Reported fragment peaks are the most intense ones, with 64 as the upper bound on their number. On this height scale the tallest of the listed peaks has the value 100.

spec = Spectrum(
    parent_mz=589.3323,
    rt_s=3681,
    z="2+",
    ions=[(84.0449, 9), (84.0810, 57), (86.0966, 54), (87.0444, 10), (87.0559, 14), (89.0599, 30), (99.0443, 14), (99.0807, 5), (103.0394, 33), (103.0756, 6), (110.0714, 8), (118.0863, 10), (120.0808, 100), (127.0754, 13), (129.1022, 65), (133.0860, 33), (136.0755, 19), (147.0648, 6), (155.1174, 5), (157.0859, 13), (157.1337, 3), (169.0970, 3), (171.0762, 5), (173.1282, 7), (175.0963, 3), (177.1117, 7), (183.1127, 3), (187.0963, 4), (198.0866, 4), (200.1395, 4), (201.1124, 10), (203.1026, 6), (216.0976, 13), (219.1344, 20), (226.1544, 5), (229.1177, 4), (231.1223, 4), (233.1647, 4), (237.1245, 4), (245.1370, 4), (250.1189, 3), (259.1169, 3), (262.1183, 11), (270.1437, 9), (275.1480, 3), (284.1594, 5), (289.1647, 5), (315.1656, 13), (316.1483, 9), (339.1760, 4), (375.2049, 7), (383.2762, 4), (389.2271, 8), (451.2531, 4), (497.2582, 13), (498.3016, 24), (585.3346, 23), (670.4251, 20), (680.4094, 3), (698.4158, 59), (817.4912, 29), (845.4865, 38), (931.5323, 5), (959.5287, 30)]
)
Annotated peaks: 86.0966 -> immonium L/I; 87.0559 -> immonium N; 118.0863 -> y1; 120.0808 -> immonium F; 198.0866 -> int. NT-18; 216.0976 -> int. NT; 219.1344 -> y2; 229.1177 -> int. ID; 262.1183 -> int. FN; 315.1656 -> y3-18; 316.1483 -> y3-17; 375.2049 -> int. LFN; 383.2762 -> b3; 498.3016 -> b4; 585.3346 -> b5; 670.4251 -> a6; 680.4094 -> b6-18; 698.4158 -> b6; 817.4912 -> a7; 845.4865 -> b7; 931.5323 -> a8; 959.5287 -> b8
Peptide call: RIIDSLFNTV, 99%
Formula: C53H88N14O16
Theoretical neutral mass: 1176.6503 Da
Precursor error: -0.2 ppm
Share of listed intensity explained: 52%
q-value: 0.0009
Protein's organism: Homo sapiens
Neutral mass: 1176.650 Da
Stretches of unproven order: R1-I3

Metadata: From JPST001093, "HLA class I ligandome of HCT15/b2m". Biological source: Homo sapiens. Enzyme: none (no digestion step). The data come from Q Exactive.